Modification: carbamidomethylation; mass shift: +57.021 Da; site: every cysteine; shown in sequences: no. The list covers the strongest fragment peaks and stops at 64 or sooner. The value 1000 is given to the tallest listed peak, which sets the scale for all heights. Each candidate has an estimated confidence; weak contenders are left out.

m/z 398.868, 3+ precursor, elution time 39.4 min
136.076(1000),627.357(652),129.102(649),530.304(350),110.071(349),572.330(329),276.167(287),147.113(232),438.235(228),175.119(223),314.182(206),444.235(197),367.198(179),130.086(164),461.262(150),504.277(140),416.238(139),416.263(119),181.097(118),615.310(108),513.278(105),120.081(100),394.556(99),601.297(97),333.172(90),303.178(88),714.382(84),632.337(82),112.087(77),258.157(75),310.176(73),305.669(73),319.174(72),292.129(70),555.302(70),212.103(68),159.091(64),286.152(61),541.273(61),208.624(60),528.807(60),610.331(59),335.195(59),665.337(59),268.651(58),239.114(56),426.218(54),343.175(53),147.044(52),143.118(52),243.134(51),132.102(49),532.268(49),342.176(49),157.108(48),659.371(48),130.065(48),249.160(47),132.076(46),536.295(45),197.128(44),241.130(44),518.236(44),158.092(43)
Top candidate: NQTHLYAGYK
Confidence in the match: 99%
Other possibilities: -
Mods: none
Theoretical neutral mass: 1193.5829 Da
Taxon: Dehalobacter restrictus
Observed mass: 1193.582 Da
Residues the ladder does not order: N1-H4
Annotation: 147.113 is y1; 310.176 is y2; 367.198 is y3; 438.235 is y4; 601.297 is y5; 714.382 is y6; 129.102 is y1-H2O; 130.086 is y1-NH3; 532.268 is y9-NH3++; 292.129 is internal YAG; 110.071 is immonium H; 136.076 is immonium Y

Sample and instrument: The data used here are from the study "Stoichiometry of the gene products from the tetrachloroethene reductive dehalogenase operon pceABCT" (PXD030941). The material is from Dehalobacter restrictus. The protein sample was treated with trypsin for digestion. Mass spectrometer: Orbitrap Exploris 480. Fragmentation method: HCD.